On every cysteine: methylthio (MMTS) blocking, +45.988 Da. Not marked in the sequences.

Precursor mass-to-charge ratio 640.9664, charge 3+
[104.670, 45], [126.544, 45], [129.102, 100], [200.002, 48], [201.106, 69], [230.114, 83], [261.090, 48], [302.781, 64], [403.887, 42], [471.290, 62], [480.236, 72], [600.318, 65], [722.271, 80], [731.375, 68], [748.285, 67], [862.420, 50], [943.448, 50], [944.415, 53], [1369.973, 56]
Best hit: ICANHYITPMMELKPN
Assignment confidence: fairly high
Molecular formula: C83H133N21O23S4; Calculated monoisotopic mass: 1919.8766 Da; Backbone bonds with an ion: 6 of 15; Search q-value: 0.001; Precursor neutral mass: 1919.877 Da; Specificity: one end was not made by the enzyme
What each peak is:
| m/z | ion |
|---|---|
| 230.114 | y2 |
| 480.236 | y8 2+ |
| 731.375 | y6 |
| 748.285 | b6 |
| 471.290 | y4 |
| 944.415 | b8-H2O |
| 862.420 | y7 |

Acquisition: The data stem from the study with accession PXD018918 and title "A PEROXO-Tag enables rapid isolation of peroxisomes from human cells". Species sampled: Homo sapiens. Proteolytic enzyme: trypsin. Note that the instrument was Q Exactive HF-X.